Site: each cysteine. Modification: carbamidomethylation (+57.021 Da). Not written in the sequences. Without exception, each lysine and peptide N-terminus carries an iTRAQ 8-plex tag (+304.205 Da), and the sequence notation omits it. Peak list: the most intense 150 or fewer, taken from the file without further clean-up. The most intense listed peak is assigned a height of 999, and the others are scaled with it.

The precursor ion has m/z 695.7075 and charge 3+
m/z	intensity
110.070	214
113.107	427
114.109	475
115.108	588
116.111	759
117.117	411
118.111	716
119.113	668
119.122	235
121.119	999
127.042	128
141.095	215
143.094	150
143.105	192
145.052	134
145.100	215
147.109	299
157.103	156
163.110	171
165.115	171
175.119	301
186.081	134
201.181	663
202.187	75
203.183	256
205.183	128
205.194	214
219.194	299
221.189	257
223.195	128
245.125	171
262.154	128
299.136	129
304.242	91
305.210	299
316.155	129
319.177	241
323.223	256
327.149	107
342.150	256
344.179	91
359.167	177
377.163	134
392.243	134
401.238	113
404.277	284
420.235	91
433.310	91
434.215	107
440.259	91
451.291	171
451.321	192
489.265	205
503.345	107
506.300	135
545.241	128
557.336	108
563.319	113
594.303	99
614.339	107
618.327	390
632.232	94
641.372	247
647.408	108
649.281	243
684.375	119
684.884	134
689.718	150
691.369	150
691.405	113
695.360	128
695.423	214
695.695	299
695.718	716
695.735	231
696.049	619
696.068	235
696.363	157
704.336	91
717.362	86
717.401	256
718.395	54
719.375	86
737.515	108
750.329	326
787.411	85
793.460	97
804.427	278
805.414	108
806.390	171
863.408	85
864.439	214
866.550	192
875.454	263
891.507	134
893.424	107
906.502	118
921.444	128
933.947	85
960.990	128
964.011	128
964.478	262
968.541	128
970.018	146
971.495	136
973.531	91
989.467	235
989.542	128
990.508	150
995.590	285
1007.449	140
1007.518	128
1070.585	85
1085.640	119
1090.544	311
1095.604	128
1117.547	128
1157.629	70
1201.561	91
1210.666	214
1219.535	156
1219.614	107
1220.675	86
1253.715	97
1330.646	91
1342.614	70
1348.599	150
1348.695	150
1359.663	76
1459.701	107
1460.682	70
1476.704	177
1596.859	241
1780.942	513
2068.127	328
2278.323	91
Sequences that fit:
* KEETNASVELNSR: 99%
Formula: C73[13C]14H149N25[15N]2O31
Precursor mass error: -15.2 ppm
Bonds covered: 10 of 12
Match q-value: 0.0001
Precursor neutral mass: 2084.101 Da
Stretches of unproven order: T4-N5, L10-N11
Fragment ions: 113.11 is reporter ion, 114.11 is reporter ion, 115.11 is reporter ion, 116.11 is reporter ion, 117.12 is reporter ion, 118.11 is reporter ion, 119.11 is reporter ion, 119.12 is reporter ion, 121.12 is reporter ion, 175.12 is y(1), 245.13 is y(2)-NH3, 262.15 is y(2), 305.21 is cleaved tag, 359.17 is y(3)-NH3, 618.33 is y(5), 641.37 is b(6)^2+, 684.88 is b(7)^2+, 689.72 is prec-H2O^3+, 695.72 is prec^3+, 696.05 is prec^3+ iso1, 717.40 is y(6), 737.52 is b(1), 787.41 is y(7)-NH3, 804.43 is y(7), 866.55 is b(2), 875.45 is y(8), 971.50 is y(9)-H2O, 995.59 is b(3), 1090.54 is y(10), 1201.56 is y(11)-H2O, 1210.67 is b(5), 1219.61 is y(11), 1330.65 is y(12)-H2O, 1596.86 is b(9)

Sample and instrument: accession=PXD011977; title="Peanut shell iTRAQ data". This one is from Arachis hypogaea. Proteolytic enzyme: trypsin. What were the spectra measured on? TripleTOF 5600.